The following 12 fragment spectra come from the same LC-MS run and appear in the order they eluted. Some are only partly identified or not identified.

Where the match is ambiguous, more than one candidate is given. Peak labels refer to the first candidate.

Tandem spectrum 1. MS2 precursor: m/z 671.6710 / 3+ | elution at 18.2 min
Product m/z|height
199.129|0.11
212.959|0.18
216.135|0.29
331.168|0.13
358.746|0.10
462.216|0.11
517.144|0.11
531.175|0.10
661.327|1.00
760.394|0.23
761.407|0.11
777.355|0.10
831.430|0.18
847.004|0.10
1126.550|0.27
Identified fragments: y6 661.327; y6^2 331.168; y7 +V 760.394; y8 +A 831.430; internal SK 216.135
Rank 1: ASSKPAPSGPSNTAVPNTSSR
Conf.: 60%
Close rivals: another sequence or form, probability 40%

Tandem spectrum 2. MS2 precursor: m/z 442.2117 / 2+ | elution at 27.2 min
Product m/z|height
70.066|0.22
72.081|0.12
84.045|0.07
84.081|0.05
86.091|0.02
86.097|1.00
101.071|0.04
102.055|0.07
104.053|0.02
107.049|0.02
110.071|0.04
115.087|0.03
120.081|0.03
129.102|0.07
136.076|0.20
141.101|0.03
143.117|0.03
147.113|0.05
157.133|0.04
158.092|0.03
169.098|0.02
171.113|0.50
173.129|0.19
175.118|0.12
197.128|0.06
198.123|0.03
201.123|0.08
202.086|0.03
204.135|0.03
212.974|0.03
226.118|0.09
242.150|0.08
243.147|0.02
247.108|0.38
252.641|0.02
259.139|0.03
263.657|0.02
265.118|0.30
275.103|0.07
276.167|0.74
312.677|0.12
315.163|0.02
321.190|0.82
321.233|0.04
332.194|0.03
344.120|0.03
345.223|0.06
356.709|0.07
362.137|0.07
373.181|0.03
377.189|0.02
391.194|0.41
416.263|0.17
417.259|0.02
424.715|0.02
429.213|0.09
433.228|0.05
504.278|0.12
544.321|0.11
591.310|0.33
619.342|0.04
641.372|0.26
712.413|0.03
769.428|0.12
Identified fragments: y1 +R 175.118; y2 +T 276.167; y3 +D 391.194; y4 +L 504.278; y4^2 252.641; y5 +S 591.310; y1-NH3 158.092; y2-NH3 259.139; y3-H2O 373.181; b2-H2O 275.103; b3-H2O 362.137; a1 102.055; a2 265.118; internal SL-CO 173.129; internal SL 201.123; immonium E-H2O 84.045; immonium L/I 86.097; immonium Y 136.076
Rank 1: EYSLDTR
Conf.: 90%

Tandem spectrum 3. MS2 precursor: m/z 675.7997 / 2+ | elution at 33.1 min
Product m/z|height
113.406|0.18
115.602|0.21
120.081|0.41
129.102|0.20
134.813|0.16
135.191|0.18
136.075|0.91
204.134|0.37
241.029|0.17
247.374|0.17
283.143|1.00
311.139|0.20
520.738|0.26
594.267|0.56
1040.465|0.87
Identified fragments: no ion series assigned
Rank 1: no peptide assigned

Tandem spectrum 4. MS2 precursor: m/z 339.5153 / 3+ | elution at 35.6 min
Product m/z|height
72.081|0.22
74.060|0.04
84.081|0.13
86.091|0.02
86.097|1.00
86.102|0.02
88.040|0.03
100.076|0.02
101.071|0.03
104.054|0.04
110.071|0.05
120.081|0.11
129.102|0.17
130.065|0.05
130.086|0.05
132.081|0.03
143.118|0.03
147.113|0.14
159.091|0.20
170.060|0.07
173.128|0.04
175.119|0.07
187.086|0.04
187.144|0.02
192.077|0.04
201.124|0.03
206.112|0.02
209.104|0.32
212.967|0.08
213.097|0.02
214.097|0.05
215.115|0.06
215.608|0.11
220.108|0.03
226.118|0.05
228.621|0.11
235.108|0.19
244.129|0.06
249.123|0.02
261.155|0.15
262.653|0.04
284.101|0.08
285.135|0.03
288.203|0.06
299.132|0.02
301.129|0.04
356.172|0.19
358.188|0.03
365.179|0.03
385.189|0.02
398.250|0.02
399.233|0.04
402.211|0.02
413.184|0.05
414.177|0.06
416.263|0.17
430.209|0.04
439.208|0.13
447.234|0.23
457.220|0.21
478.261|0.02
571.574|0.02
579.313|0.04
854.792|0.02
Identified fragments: y1 +K 147.113; y1^2 74.060; y2 +N 261.155; y3 +W 447.234; b2 +AH 209.104; b3 +F 356.172; b4 +T 457.220; y1-H2O 129.102; y1-NH3 130.086; y2-NH3 244.129; y3-NH3 430.209; y3-NH3^2 215.608; b4-H2O 439.208; b4-H2O^2 220.108; internal FT 249.123; internal HF 285.135; internal WN 301.129; immonium K-NH3 84.081; immonium L/I 86.097; immonium H 110.071; immonium F 120.081; immonium W 159.091
Rank 1: AHFTIWNK
Conf.: 90%

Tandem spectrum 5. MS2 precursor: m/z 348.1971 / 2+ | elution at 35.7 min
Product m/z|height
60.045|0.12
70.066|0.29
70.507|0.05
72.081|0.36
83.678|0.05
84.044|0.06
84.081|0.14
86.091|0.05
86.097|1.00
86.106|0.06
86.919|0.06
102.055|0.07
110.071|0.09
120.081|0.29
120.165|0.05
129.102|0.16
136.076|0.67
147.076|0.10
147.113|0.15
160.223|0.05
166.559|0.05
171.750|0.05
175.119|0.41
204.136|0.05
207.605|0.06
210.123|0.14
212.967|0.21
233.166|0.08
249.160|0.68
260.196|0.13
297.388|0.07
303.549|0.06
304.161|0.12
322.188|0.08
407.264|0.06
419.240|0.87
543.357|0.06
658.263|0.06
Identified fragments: no ion series assigned
Rank 1: not identified

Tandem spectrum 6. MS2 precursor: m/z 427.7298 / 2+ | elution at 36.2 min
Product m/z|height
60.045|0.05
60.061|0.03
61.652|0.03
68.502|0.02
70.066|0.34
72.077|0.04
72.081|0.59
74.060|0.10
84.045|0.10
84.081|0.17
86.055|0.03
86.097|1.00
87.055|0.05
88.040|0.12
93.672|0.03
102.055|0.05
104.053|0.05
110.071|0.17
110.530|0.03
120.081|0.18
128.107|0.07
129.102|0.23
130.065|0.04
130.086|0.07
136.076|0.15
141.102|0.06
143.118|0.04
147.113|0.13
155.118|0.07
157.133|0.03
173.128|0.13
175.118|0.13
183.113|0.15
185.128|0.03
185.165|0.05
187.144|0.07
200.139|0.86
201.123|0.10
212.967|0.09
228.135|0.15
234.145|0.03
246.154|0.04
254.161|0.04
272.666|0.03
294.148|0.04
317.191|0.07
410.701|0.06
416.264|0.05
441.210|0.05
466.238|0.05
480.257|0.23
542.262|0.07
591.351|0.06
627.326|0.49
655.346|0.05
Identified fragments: y1 +R 175.118; y2 +A 246.154; y3 +A 317.191; y4 +Y 480.257; y5 +F 627.326; b2 +NI 228.135; a1 87.055; a2 200.139; immonium L/I 86.097; immonium F 120.081; immonium Y 136.076
Rank 1: NIFYAAR
Conf.: 75%
Close rivals: another sequence or form, probability 25%

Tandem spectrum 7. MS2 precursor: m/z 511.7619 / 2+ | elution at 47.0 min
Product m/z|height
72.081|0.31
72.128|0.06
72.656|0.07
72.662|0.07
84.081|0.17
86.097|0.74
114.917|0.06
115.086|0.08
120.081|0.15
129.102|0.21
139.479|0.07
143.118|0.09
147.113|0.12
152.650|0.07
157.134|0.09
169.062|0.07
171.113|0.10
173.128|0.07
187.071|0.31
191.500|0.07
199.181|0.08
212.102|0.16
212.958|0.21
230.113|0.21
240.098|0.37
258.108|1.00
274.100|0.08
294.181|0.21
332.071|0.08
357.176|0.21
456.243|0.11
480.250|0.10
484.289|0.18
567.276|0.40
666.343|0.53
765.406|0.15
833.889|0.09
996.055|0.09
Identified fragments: y1 +K 147.113; y2 +F 294.181; y5 +ADS 567.276; y6 +V 666.343; b3 +LQD 357.176; b4 +V 456.243; y1-H2O 129.102; immonium V 72.081; immonium K-NH3 84.081; immonium L/I 86.097; immonium F 120.081
Rank 1: LQDVADSFK
Conf.: 50%
Close rivals: another sequence or form, probability 50%

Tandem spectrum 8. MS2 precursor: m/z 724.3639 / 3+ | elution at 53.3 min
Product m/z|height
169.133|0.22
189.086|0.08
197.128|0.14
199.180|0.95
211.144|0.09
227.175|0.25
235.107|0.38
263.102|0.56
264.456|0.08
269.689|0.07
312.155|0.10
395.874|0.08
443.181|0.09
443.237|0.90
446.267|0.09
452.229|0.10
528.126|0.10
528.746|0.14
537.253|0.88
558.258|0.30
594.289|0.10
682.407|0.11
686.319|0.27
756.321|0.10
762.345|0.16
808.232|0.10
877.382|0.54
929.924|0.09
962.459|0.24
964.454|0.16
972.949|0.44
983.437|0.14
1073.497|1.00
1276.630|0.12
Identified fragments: no ion series assigned
Rank 1: no reliable match

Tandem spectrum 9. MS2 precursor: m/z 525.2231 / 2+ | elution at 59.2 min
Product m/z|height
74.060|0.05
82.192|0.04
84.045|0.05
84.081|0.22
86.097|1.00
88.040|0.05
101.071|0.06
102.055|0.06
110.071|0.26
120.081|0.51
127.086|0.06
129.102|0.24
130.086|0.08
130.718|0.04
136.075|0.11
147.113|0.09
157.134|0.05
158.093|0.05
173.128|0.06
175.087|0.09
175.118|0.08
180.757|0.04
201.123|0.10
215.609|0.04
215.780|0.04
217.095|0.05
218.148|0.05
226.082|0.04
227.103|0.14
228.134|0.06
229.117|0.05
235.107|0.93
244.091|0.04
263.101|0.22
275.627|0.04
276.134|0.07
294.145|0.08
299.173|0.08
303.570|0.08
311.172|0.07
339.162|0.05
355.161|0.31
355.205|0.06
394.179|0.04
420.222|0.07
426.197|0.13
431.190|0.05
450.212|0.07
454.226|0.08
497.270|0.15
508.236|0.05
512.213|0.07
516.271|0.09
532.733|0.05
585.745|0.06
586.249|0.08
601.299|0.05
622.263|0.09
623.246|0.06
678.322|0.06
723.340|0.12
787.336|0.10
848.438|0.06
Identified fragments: y1 +K 147.113; y2 +M[+15.9949] 294.145; b2 +TV 201.123; y1-H2O 129.102; y1-NH3 130.086; a1 74.060; a2 173.128; immonium E-H2O 84.045; immonium K-NH3 84.081; immonium D 88.040; immonium E 102.055; immonium H 110.071
Rank 1: TVHDEC[+71.0371]M[+15.9949]K
Conf.: 25%
Close rivals: another sequence or form, probability 75%

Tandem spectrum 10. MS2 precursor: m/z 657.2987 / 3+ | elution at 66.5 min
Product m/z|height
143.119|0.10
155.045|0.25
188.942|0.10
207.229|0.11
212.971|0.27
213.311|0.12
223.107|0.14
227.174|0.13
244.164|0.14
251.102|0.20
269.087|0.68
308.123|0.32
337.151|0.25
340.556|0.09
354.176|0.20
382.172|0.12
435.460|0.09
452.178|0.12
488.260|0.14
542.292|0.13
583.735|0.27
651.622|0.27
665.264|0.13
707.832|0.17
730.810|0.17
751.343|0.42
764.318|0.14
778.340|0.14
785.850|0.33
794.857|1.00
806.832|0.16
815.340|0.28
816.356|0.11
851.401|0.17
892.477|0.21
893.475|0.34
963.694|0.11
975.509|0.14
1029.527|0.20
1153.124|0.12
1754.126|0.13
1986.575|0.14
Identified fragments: no ion series assigned
Rank 1: no reliable match

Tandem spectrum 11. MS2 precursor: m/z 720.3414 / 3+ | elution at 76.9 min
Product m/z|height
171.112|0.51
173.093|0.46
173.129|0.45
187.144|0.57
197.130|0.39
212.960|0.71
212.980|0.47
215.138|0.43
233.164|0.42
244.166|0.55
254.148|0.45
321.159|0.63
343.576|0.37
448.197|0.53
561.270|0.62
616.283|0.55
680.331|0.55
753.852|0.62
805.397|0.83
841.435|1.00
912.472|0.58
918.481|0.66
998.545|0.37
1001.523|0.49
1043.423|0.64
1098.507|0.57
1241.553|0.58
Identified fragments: y2 +C[+71.0371]K 321.159; y8 1043.423; y10 +PT 1241.553; b3 +FHY 448.197; b6 +LPF 805.397; b7 +L 918.481
Rank 1: FHYLPFLPTTEDVYDC[+71.0371]K
Conf.: 85%
Close rivals: another sequence or form, probability 15%

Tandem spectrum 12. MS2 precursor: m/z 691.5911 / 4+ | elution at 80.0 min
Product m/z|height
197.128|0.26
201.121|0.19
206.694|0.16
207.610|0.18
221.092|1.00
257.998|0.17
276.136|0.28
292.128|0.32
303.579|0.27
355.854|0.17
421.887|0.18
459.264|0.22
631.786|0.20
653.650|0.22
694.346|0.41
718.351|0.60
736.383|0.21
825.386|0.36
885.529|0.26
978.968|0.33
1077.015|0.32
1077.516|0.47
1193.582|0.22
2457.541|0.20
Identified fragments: no ion series assigned
Rank 1: unknown

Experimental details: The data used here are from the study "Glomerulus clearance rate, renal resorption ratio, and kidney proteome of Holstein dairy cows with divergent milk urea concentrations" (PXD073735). This one is from Bos taurus. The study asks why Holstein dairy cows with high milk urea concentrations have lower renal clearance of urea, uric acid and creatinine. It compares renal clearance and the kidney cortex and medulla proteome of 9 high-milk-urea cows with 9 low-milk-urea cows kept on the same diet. Sample details: strain: German Holstein; material: kidney cortex and medulla; medium: total mixed ration, 15% crude protein. The proteins had been digested by trypsin. Mass spectrometer: Q Exactive HF.